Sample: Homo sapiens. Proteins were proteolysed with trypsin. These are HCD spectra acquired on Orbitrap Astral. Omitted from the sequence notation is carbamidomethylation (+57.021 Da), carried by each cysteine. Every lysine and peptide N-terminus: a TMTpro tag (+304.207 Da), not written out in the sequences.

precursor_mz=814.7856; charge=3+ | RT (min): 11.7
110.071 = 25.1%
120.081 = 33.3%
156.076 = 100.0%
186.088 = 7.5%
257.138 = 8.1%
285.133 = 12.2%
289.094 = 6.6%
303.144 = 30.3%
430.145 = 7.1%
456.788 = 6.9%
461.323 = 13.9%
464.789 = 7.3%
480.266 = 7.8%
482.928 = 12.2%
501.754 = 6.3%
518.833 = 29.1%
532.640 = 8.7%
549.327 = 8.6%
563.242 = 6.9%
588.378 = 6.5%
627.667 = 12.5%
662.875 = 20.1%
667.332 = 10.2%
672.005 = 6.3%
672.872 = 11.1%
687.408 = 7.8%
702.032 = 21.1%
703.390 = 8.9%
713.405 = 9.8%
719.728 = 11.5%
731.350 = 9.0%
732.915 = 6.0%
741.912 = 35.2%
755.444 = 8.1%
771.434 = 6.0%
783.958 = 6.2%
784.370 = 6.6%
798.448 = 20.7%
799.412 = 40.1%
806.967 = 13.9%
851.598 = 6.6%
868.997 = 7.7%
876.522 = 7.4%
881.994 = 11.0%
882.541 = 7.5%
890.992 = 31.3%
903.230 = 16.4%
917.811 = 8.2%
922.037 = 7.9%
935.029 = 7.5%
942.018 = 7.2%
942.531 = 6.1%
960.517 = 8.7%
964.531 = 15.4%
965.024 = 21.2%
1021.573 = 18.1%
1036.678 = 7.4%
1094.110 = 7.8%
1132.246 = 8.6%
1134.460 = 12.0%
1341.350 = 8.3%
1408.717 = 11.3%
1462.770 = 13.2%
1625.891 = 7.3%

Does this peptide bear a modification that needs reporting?
Nope.

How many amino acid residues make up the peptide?
Peptide length = 16 residues.

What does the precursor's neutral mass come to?
2441.335 Da, calculated as (m/z − 1.00728) × 3.

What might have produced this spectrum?
KLADQCTGLQGFLVFH
Probability: 99%
Could also be: none close

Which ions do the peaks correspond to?
y(1)+ +H (156.08); y(2)+ +F (303.14); y(8)+ (960.52); b(3)++ +KLA (461.32); b(4)+ +D (1036.68); b(4)++ (518.83); b(6)++ +QC (662.88); b(7)++ +T (713.41); b(8)++ +G (741.91); b(9)++ +L (798.45); b(11)++ +QG (890.99); b(12)++ +F (964.53); y(2)-H2O+ (285.13); b(8)-H2O++ (732.92); b(11)-H2O++ (881.99); int QG (186.09); int QC (289.09); Imm-H (110.07); Imm-F (120.08); b(12)++ isotope (965.02)

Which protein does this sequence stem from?
Tubulin alpha-1A chain (TUBA1A, Q71U36), residues 124 to 139 (shared; other genes: 3).

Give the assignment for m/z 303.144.
The ion y(2)+ gives the peak at m/z 303.144; it corresponds to the last 2 residues (FH), charge 1+.